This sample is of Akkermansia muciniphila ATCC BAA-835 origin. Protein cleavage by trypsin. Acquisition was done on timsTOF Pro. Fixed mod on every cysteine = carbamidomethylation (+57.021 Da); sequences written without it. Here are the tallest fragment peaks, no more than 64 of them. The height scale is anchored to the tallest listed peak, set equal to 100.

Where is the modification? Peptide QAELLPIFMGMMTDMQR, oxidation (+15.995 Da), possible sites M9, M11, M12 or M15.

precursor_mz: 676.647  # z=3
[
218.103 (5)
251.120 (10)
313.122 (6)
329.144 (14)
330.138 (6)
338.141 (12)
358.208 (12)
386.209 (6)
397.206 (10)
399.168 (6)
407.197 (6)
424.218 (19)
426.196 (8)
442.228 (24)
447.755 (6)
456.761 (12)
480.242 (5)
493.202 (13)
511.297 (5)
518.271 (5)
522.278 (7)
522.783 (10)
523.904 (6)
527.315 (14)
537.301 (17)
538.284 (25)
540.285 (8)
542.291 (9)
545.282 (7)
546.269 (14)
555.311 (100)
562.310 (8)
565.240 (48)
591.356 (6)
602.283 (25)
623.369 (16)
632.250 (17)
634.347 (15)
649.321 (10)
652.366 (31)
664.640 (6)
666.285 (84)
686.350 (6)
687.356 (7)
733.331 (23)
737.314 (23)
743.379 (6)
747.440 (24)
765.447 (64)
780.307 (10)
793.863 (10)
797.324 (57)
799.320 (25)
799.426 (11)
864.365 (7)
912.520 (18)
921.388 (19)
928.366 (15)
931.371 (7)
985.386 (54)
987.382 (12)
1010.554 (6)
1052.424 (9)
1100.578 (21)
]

Result: site M15, QAELLPIFMGMMTDM[Oxidation]QR. y4 at 565.240 and y5 at 666.285 will fit M15 but will not fit M12. Take y4 at 565.240, y5 at 666.285 and y6 at 797.324: this evidence fits M15 and not M11. Judged by y5 at 666.285, y6 at 797.324 and y8 at 985.386, the fit is to M15 and not to M9.

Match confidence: almost certain, 99%
Identified fragments: 565.240 [y4], 666.285 [y5], 797.324 [y6], 399.168 [y6++], 928.366 [y7], 985.386 [y8], 493.202 [y8++], 632.250 [y10++], 737.314 [y12++], 793.863 [y13++], 329.144 [b3], 442.228 [b4], 555.311 [b5], 652.366 [b6], 765.447 [b7], 912.520 [b8], 1100.578 [b10], 602.283 [y5-CH4SO], 733.331 [y6-CH4SO], 780.307 [y6-NH3], 864.365 [y7-CH4SO], 921.388 [y8-CH4SO], 1052.424 [y9-CH4SO], 424.218 [b4-H2O], 537.301 [b5-H2O], 538.284 [b5-NH3], 634.347 [b6-H2O], 747.440 [b7-H2O], 527.315 [a5], 358.208 [int PIF], 546.269 [int PIFMG]